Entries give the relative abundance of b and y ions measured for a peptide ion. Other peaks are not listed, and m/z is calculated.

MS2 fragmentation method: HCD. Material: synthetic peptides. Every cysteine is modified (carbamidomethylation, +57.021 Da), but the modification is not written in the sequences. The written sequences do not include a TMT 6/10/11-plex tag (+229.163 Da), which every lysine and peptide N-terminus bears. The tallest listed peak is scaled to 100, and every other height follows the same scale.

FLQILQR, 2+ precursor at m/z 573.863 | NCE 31
175.119 / 100% (y1)
303.178 / 10% (y2)
377.239 / 45% (b1)
416.262 / 10% (y3)
490.323 / 27% (b2)
529.346 / 10% (y4)
618.381 / 90% (b3)
657.404 / 22% (y5)
731.465 / 94% (b4)
770.488 / 47% (y6)
844.549 / 61% (b5)
972.608 / 35% (b6)

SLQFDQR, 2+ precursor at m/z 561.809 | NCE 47
175.119 / 34% (y1)
303.178 / 100% (y2)
317.202 / 33% (b1)
418.204 / 2% (y3)
430.286 / 28% (b2)
558.345 / 26% (b3)
565.273 / 1% (y4)
693.331 / 1% (y5)
705.413 / 3% (b4)
806.416 / 1% (y6)
820.440 / 9% (b5)

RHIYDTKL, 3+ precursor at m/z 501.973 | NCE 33
132.102 / 1% (y1)
193.639 / 2% (b1^2)
262.169 / 7% (b2^2)
318.711 / 9% (b3^2)
386.271 / 6% (b1)
400.242 / 10% (b4^2)
457.756 / 100% (b5^2)
489.360 / 12% (y2)
508.280 / 3% (b6^2)
523.330 / 3% (b2)
559.824 / 5% (y7^2)
590.407 / 53% (y3)
636.414 / 2% (b3)
705.434 / 20% (y4)
868.498 / 14% (y5)
914.505 / 4% (b5)
981.582 / 2% (y6)
1118.641 / 1% (y7)

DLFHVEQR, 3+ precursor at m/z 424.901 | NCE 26
175.119 / 8% (y1)
266.148 / 2% (y4^2)
303.178 / 27% (y2)
334.677 / 35% (y5^2)
345.197 / 12% (b1)
371.708 / 60% (b4^2)
408.212 / 5% (y6^2)
421.242 / 11% (b5^2)
432.220 / 48% (y3)
458.281 / 35% (b2)
464.754 / 5% (y7^2)
485.763 / 12% (b6^2)
531.289 / 84% (y4)
549.793 / 4% (b7^2)
605.350 / 100% (b3)
668.347 / 15% (y5)
742.409 / 10% (b4)

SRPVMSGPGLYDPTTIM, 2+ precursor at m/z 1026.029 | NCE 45
150.058 / 6% (y1)
263.142 / 10% (y2)
317.202 / 18% (b1)
473.303 / 27% (b2)
521.289 / 24% (b8^2)
549.800 / 100% (b9^2)
606.342 / 21% (b10^2)
669.424 / 7% (b4)
687.874 / 5% (b11^2)
745.387 / 35% (b12^2)
800.465 / 7% (b5)
887.497 / 7% (b6)
944.518 / 23% (b7)
1041.571 / 4% (b8)
1098.593 / 26% (b9)
1489.767 / 7% (b12)

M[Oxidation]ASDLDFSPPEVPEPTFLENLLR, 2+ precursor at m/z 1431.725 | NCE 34
175.119 / 17% (y1)
288.203 / 4% (y2)
377.206 / 15% (b1)
401.287 / 7% (y3)
448.243 / 9% (b2)
515.330 / 19% (y4)
535.275 / 4% (b3)
644.373 / 5% (y5)
650.302 / 31% (b4)
757.457 / 8% (y6)
763.386 / 15% (b5)
875.972 / 20% (y15^2)
878.413 / 61% (b6)
904.525 / 5% (y7)
1025.481 / 30% (b7)
1102.625 / 57% (y9)
1112.513 / 68% (b8)
1328.721 / 100% (y11)
1427.789 / 21% (y12)
1435.661 / 9% (b11)
1534.730 / 12% (b12)
1653.885 / 15% (y14)
1750.937 / 51% (y15)
1837.969 / 6% (y16)
1985.038 / 6% (y17)

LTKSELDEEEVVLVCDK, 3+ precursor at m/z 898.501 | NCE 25
376.276 / 20% (y1)
491.303 / 13% (y2)
623.376 / 27% (b7^2)
651.333 / 53% (y3)
687.898 / 7% (b8^2)
750.402 / 47% (y4)
752.419 / 13% (b9^2)
816.940 / 33% (b10^2)
863.486 / 47% (y5)
866.474 / 93% (b11^2)
916.009 / 100% (b12^2)
962.554 / 27% (y6)
972.551 / 87% (b13^2)
1022.085 / 47% (b14^2)
1102.100 / 7% (b15^2)
1159.614 / 13% (b16^2)